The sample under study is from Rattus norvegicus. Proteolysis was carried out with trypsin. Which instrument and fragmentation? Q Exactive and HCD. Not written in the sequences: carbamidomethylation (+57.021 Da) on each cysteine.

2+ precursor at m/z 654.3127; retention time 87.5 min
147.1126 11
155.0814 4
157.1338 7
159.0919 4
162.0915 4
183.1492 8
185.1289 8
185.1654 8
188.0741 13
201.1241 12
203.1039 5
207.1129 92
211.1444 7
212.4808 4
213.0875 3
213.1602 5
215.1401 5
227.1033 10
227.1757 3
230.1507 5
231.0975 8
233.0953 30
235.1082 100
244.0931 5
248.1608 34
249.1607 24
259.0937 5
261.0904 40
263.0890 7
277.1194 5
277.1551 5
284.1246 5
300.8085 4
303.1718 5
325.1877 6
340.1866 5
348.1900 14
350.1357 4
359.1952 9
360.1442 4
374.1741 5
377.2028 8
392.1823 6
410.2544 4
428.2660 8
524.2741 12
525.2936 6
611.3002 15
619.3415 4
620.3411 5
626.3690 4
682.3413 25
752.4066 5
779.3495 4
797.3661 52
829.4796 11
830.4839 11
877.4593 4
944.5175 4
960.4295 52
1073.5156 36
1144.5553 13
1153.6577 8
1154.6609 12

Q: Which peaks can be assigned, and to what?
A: 147.1126: y1 +K | 248.1608: y2 +T | 377.2028: y3 +E | 524.2741: y4 +F | 611.3002: y5 +S | 682.3413: y6 +A | 797.3661: y7 +D | 960.4295: y8 +Y | 1073.5156: y9 +L | 1144.5553: y10 +A | 235.1082: b2 +YA | 348.1900: b3 +L | 230.1507: y2-18 | 359.1952: y3-18 | 779.3495: y7-18 | 207.1129: a2 | 157.1338: int AL-28 | 185.1289: int AL | 203.1039: int ET-28 | 213.0875: int ET-18 | 231.0975: int ET | 249.1607: int LY-28 | 277.1194: int FE | 277.1551: int LY | 350.1357: int YDA | 392.1823: int LYD

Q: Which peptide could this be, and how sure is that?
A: YALYDASFETK, 99%

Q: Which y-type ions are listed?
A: y1, y2, y3, y4, y5, y6, y7, y8, y9 and y10.

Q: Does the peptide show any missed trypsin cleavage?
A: No missed sites.